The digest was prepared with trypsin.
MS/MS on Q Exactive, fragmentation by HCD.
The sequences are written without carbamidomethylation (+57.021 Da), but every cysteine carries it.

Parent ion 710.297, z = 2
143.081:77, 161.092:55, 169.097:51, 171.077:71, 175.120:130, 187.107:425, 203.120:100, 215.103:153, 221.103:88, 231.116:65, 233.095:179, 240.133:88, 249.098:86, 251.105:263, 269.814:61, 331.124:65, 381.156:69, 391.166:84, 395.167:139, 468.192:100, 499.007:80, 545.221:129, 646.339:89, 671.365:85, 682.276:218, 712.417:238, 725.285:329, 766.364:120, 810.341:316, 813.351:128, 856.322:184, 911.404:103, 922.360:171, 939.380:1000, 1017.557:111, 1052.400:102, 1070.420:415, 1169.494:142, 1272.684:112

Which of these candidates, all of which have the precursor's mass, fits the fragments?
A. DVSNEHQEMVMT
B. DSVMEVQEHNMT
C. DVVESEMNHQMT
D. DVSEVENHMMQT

It is A, DVSNEHQEMVMT.

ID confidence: 99%
Fragment assignments:
939.380: b8
187.107: a2
1070.420: b9
810.341: b7
251.105: y2
682.276: b6
233.095: y2-H2O
922.360: b8-NH3
215.103: b2
1169.494: b10
395.167: int(EHQ)
545.221: b5
1052.400: b9-H2O
203.120: int(MV-CO)
331.124: int(SNE)
231.116: int(MV)